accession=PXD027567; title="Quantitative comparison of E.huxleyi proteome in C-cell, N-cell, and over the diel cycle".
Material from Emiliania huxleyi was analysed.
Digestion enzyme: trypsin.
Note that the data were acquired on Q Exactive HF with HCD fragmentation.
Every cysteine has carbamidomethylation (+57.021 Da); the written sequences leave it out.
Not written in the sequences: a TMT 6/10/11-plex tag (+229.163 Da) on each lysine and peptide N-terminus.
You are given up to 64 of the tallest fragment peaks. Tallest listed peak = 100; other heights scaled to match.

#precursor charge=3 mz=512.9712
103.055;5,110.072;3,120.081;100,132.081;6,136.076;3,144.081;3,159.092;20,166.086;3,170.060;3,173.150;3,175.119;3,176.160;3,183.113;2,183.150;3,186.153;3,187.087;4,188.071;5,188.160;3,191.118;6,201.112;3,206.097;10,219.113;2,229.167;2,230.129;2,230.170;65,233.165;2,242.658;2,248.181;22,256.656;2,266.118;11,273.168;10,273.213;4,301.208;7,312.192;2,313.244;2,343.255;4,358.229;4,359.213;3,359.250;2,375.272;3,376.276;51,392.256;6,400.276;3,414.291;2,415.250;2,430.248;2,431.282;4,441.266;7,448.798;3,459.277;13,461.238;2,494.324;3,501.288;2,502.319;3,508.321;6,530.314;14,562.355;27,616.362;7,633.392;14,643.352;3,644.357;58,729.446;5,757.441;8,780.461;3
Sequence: AGTANIFAWK
Conf.: 99%
Modifications: only the fixed ones | Molecular formula: C67[13C]8H115N15[15N]2O17 | Monoisotopic mass: 1535.8866 Da | Error: +3.4 ppm | Matched intensity: 73% | Bond coverage: 9 of 9 | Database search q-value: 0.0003 | Neutral mass: 1535.892 Da | Order not shown by the fragments: none
Peak labels:
120.081,immonium F
159.092,immonium W
191.118,internal FA-CO
219.113,internal FA
230.170,cleaved tag
273.168,y2-NH3²⁺
273.213,a1
301.208,b1
358.229,b2
359.250,y1-NH3
376.276,y1
431.282,a3
441.266,b3-H2O
459.277,b3
502.319,a4
530.314,b4
562.355,y2
616.362,y3-NH3
633.392,y3
644.357,b5
729.446,a6
757.441,b6
780.461,y4